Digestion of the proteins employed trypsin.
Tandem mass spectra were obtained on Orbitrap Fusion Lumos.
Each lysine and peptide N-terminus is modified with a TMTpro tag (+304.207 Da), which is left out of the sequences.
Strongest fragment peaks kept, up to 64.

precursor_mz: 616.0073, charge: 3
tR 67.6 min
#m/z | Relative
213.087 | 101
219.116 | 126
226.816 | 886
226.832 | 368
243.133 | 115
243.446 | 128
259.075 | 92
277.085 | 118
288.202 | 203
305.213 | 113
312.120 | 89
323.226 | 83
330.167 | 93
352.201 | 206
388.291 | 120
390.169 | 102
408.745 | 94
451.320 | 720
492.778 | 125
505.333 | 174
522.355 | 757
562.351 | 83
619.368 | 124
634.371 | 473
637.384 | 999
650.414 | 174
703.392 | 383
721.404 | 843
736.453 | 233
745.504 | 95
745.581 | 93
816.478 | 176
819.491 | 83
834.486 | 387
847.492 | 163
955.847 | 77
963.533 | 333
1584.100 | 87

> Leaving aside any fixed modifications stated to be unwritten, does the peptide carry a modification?
Yes. Modification(s): oxidation on M7.

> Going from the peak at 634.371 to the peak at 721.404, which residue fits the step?
Subtraction gives 87.033, which matches the residue mass of serine (S) (87.032).

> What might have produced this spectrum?
1. SLESLEM[Oxidation]VDAK [very high, 99%]

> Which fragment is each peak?
- 451.320: y1
- 522.355: y2
- 637.384: y3
- 736.453: y4
- 505.333: b2
- 634.371: b3
- 721.404: b4
- 834.486: b5
- 963.533: b6
- 619.368: y3-H2O
- 819.491: y5-CH4SO
- 703.392: b4-H2O
- 816.478: b5-H2O
- 243.133: int(LE)
- 259.075: int(EM[Oxidation]-H2O)
- 277.085: int(EM[Oxidation])
- 330.167: int(LES)
- 390.169: int(LEM[Oxidation])
- 305.213: whole tag

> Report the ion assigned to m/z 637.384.
m/z 637.384, ion y3, the last 3 residues (DAK), charge 1+.